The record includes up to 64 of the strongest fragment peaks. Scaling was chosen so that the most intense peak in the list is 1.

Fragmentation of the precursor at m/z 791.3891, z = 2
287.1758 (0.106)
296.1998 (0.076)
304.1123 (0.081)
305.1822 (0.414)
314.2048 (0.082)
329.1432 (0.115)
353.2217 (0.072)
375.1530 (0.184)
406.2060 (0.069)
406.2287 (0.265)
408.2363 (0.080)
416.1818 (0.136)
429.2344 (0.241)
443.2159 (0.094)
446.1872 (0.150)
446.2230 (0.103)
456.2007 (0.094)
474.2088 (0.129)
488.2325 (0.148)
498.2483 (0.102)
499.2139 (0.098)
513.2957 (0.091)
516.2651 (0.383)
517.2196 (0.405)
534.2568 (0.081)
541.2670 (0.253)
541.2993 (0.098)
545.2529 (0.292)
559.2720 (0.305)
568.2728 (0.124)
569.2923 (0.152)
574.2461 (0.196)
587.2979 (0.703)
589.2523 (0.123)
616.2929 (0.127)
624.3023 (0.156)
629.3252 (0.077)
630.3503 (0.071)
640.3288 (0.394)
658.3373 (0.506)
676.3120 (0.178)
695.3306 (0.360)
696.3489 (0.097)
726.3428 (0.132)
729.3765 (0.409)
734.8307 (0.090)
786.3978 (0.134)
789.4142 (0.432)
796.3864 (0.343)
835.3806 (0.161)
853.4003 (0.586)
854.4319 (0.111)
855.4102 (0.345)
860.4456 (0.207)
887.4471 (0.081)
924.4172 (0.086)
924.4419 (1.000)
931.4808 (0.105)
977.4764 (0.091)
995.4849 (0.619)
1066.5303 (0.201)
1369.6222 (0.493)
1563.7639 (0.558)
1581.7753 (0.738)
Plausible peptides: {"LVTDSAAAGTAM[Oxidation]ATGTK": "99%"}
Formula: C64H112N18O26S; Monoisotopic mass: 1580.7716 Da; Share of listed intensity explained: 67%; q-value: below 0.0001; Species: Akkermansia muciniphila; Observed mass: 1580.764 Da; Order not fixed by the main ion series: L1-V2, M12-A13, G15-K17
Explained peaks: 287.1758 y(3)-18, 296.1998 b(3)-18, 304.1123 int. TDS, 305.1822 y(3), 314.2048 b(3), 375.1530 int. TDSA, 406.2287 y(4), 429.2344 b(4), 498.2483 y(11)^2+, 516.2651 b(5), 568.2728 y(13)-18^2+, 569.2923 b(6)-18, 587.2979 b(6), 624.3023 y(6), 640.3288 b(7)-18, 658.3373 b(7), 676.3120 y(15)-18^2+, 695.3306 y(7), 726.3428 y(16)-17^2+, 729.3765 b(8), 786.3978 b(9), 789.4142 y(9)-64, 796.3864 y(8), 853.4003 y(9), 860.4456 y(10)-64, 887.4471 b(10), 924.4419 y(10), 931.4808 y(11)-64, 977.4764 y(11)-18, 995.4849 y(11), 1066.5303 y(12), 1369.6222 y(15), 1581.7753 parent

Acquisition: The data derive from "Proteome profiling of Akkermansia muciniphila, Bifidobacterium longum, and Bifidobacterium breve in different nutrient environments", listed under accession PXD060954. Sample: Akkermansia muciniphila ATCC BAA-835. Sample details: strain: ATCC BAA-835; treatment: monoculture; medium: BHI base medium; material: cell pellet; time: 24 h. Digestion: trypsin. Measured on timsTOF Pro.